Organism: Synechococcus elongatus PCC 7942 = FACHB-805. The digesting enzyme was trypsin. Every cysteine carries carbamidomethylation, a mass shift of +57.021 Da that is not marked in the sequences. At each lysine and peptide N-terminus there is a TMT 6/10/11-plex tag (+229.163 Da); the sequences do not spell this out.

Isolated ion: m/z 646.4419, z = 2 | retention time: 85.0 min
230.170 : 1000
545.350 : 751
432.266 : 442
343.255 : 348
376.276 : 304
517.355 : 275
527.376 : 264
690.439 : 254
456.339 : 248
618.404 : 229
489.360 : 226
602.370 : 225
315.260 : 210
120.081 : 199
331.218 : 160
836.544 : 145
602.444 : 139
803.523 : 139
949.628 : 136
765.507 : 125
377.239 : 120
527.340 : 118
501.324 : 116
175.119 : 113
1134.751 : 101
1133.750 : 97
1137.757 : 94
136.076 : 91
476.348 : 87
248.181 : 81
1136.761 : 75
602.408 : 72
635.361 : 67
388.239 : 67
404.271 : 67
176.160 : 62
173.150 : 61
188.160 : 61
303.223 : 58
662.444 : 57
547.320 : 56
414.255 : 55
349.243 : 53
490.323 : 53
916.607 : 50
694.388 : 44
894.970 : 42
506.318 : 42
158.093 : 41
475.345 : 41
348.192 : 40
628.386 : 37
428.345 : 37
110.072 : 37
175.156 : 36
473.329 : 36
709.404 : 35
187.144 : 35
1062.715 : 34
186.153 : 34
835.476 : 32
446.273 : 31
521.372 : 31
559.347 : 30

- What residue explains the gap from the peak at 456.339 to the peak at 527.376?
  Subtraction gives 71.037, which matches the residue mass of alanine (A) (71.037).

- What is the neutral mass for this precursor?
  A neutral mass of 1290.869 Da follows from (m/z − 1.00728) × 2.

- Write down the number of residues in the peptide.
  The peptide is 7 residues long.

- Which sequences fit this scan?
  LLAYILK
Match confidence: 98%

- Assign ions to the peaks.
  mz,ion
136.076,Y immonium
230.170,tag ion
315.260,a1
343.255,b1
348.192,LAY internal
376.276,y1
428.345,a2
456.339,b2
489.360,y2
527.376,b3
602.444,y3
662.444,a4
690.439,b4
765.507,y4
803.523,b5
836.544,y5
916.607,b6
949.628,y6

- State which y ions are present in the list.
  y1, y2, y3, y4, y5 and y6.

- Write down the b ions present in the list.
  b1, b2, b3, b4, b5 and b6.